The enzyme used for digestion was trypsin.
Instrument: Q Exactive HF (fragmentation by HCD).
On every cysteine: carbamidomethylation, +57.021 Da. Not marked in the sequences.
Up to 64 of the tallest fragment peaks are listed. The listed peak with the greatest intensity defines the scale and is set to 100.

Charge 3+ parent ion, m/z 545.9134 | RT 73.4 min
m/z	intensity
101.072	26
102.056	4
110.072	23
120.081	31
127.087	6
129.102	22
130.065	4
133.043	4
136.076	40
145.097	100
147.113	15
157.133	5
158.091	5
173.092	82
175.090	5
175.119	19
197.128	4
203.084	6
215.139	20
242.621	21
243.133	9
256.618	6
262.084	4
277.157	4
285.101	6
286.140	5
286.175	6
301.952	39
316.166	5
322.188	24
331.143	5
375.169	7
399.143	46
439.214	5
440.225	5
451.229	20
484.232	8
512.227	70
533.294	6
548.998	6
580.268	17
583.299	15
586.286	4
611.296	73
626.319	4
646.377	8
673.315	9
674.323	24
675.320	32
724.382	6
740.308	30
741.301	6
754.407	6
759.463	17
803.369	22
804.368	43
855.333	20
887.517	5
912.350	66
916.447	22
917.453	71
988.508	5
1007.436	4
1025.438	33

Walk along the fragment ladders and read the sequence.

Charge 3+ and m/z 545.9134 put the neutral mass of the precursor at 1634.718 Da.

y ions read from the C-terminal end; the starting point is water plus a proton (19.018):
y1 175.119: +156.101 = R
y2 322.188: +147.069 = F
y3 451.229: +129.041 = E
y4 580.268: +129.039 = E
y5 740.308: +160.040 = C(+57.02)
y6 855.333: +115.025 = D
y7 912.350: +57.017 = G
y8 1025.438: +113.088 = L/I
Difference between MH+ and the last y ion: 610.29 = a stretch that the mass alone does not identify

In the b series, reading runs from the N-terminus and begins at a proton (1.007):
b2 285.101: +284.094 = a gap that may be H + M(+15.99) (this step gives no order)
b3 399.143: +114.042 = N
b4 512.227: +113.084 = L/I
b5 611.296: +99.069 = V
b6 724.382: +113.086 = L/I

Sequence with mass gaps: [284.094 Da]NLVLGDCEEFR. L stands for leucine or isoleucine, which have the same mass.

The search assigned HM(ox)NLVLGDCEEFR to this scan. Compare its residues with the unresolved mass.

The gap of 284.094 is HM(ox), calculated 284.094.
The whole peptide comes to 1634.718 Da, against 1634.718 measured.

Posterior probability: 99%
Assigned peaks: 102.06 is Imm-E, 110.07 is Imm-H, 120.08 is Imm-F, 133.04 is Imm-C(cam), 158.09 is y_1-NH3, 175.12 is y_1, 256.62 is b_4++, 285.10 is b_2, 286.14 is internal-LGD, 322.19 is y_2, 375.17 is internal-M(ox)NL, 399.14 is b_3, 451.23 is y_3, 484.23 is a_4, 512.23 is b_4, 580.27 is y_4, 583.30 is a_5, 611.30 is b_5, 724.38 is b_6, 740.31 is y_5, 855.33 is y_6, 912.35 is y_7, 1007.44 is y_8-H2O, 1025.44 is y_8